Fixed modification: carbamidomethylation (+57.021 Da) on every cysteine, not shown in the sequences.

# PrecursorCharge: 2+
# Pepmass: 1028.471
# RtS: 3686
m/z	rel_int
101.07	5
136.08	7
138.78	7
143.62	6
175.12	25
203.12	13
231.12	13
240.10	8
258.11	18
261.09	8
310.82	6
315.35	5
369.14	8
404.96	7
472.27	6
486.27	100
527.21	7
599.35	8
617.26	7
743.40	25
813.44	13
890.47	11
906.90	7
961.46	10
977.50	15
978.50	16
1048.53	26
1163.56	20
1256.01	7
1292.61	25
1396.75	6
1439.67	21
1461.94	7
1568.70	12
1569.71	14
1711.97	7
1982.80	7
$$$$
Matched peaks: 175.12 (y1), 486.27 (y4), 599.35 (y5), 743.40 (y7), 890.47 (y8), 977.50 (y9), 1048.53 (y10), 1163.56 (y11), 1292.61 (y12), 1439.67 (y13), 1568.70 (y14), 231.12 (b2), 617.26 (b5), 203.12 (a2), 240.10 (int EQ-H2O), 258.11 (int EQ), 261.09 (int ME), 101.07 (imm(Q)), 978.50 (y9 iso1), 1569.71 (y14 iso1)
Peptide matches:
  VMEQEFEDASFGSIPVDR: 99%
Modifications: none | Molecular formula: C89H134N22O32S | Bonds covered: 12 of 17 | From protein: Adhesion G protein-coupled receptor B2-like isoform X1 (LOC116303512, A0A6P8IPX3) | Residues: 540-557 | Measured neutral mass: 2054.927 Da | Residues the ladder does not order: V1-M2, E3-Q4, G12-S13, P15-D17

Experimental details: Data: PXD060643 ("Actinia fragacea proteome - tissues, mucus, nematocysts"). Sample organism: Actinia fragacea. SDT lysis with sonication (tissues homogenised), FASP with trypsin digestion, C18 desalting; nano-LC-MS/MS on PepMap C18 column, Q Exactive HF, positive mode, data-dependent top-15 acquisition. The digestion used trypsin. The mass spectrometer was Q Exactive HF.